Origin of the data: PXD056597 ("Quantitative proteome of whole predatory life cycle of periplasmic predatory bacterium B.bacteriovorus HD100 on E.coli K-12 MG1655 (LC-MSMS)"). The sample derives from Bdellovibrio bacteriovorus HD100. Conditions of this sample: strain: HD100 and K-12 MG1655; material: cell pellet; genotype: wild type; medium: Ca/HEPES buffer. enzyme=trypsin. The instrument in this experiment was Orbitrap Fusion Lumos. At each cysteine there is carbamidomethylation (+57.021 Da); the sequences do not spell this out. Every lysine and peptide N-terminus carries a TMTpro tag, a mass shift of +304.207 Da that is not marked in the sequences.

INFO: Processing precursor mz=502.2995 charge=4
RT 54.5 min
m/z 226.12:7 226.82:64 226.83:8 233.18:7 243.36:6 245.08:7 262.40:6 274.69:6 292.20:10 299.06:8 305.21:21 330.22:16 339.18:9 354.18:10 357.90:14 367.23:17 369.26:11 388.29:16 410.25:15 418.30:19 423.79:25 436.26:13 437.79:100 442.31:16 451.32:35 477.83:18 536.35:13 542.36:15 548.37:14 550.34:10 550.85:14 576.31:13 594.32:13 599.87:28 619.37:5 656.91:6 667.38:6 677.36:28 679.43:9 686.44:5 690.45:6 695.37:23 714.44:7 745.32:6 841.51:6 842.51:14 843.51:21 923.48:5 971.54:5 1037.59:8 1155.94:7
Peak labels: 451.32 is y1 +K, 442.31 is y2 2+ +K, 477.83 is y3 2+ +A, 542.36 is y4 2+ +E, 599.87 is y5 2+ +D, 436.26 is b1 +M, 594.32 is b3 +GT, 695.37 is b4 +T, 923.48 is b6 +LD, 576.31 is b3-H2O, 677.36 is b4-H2O, 667.38 is a4, 305.21 is tag ion
Peptide: MGTTLDEAKK
Reliability: secure, 99%
Modifications: only the fixed ones; Chemical formula: C69[13C]21H155N15[15N]6O26S; Theoretical neutral mass: 2005.1699 Da; Mass error: -0.5 ppm; Cleavages seen: 8 of 9; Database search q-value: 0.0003; Precursor neutral mass: 2005.169 Da; Order not fixed by the main ion series: G2-T3